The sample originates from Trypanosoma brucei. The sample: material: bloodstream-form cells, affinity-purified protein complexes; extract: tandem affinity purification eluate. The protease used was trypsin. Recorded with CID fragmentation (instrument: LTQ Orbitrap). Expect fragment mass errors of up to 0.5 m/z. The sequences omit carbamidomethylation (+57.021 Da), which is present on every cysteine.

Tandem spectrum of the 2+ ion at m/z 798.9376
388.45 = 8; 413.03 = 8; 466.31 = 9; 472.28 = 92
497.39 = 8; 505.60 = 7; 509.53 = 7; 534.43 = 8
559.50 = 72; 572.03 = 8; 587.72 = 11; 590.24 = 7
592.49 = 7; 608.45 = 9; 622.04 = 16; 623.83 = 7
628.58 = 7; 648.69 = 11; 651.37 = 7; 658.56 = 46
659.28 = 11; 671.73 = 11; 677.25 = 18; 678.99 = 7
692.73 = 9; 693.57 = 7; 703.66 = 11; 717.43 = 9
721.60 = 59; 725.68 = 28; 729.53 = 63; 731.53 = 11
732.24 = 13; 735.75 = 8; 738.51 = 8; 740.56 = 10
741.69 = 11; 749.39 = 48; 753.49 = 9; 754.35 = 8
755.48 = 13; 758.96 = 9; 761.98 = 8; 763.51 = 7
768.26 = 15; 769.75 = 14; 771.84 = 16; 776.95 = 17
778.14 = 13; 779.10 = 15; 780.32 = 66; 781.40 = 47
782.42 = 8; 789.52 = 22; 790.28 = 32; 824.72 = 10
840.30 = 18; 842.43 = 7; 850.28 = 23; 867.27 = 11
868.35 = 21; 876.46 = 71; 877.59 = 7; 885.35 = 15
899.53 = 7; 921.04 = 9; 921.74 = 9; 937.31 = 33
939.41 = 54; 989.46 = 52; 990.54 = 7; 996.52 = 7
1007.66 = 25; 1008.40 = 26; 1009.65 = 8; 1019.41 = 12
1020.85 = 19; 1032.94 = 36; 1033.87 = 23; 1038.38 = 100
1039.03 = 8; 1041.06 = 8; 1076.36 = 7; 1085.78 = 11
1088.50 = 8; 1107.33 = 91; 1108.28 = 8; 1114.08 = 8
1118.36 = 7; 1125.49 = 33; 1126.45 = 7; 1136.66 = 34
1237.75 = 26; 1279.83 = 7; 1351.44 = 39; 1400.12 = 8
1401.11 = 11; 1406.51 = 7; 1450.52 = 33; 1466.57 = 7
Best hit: VPYTFLFAVSPEVK
How sure: 0.99
Alternatives: n/a
Chemical formula: C79H117N15O20
Precursor error: +0.4 ppm
Matched intensity: 46%
Bonds covered: 11 of 13
Source protein: Uncharacterized protein (Tb09.211.1390, Q38E16)
Protein's organism: Trypanosoma brucei
Observed mass: 1595.861 Da
Order not fixed by the main ion series: P2-Y3, P11-E12
Assigned peaks: 472.28 y_4, 559.50 y_5, 590.24 b_5-H2O, 608.45 b_5, 658.56 y_6, 721.60 b_6, 729.53 y_7, 749.39 y_13^2+, 790.28 p-H2O^2+, 868.35 b_7, 876.46 y_8, 877.59 y_8 isotope, 939.41 b_8, 989.46 y_9, 990.54 y_9 isotope, 1038.38 b_9, 1125.49 b_10, 1126.45 b_10 isotope, 1136.66 y_10, 1237.75 y_11, 1351.44 b_12, 1450.52 b_13